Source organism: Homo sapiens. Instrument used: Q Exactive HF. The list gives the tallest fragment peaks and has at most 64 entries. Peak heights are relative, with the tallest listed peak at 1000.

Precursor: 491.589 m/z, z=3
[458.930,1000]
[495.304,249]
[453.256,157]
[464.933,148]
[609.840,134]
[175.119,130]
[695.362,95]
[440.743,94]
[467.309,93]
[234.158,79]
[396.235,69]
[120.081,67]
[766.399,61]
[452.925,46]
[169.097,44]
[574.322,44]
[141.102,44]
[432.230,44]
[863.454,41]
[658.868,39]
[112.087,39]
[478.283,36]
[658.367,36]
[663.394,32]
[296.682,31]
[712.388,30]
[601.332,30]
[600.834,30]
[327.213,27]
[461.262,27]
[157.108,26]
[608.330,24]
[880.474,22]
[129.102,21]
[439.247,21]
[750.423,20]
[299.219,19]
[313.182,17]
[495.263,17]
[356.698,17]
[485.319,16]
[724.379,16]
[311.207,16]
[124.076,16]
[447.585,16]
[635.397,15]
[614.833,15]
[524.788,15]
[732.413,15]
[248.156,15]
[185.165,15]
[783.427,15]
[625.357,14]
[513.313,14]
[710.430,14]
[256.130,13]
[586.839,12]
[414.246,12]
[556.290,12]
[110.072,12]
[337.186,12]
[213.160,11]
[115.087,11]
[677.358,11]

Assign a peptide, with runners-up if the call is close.
RAVS(+79.97)VPASFFRR [99%]

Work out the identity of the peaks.
ion	m/z
y1	175.119
y4	625.357
y4^2+	313.182
y5	712.388
y5^2+	356.698
y6	783.427
y7	880.474
y7^2+	440.743
b3	327.213
y1-18	157.108
y3-17	461.262
y4-17	608.330
y5-17	695.362
y6-17	766.399
y7-17	863.454
y7-17^2+	432.230
y9-98^2+	524.788
y10-98^2+	574.322
y11-98^2+	609.840
b4-98	396.235
b5-98	495.304
b5-98^2+	248.156
b6-98^2+	296.682
b7-98	663.394
b8-98	750.423
b11-98^2+	600.834
a3	299.219
parent-98^3+	458.930
PA-28 internal	141.102
PA internal	169.097
PAS internal	256.130
immonium R-17	112.087
immonium F	120.081
b11-98^2+ isotope	601.332

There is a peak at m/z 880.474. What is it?
m/z 880.474 is identified as y7, representing the last 7 residues (PASFFRR), charge 1+.

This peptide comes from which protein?
Insulin receptor substrate 4 (IRS4, O14654), residues 424 to 435.

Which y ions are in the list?
y1, y4, y5, y6 and y7.

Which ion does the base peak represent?
m/z 458.930 is parent-98^3+: the whole peptide after loss of phosphoric acid.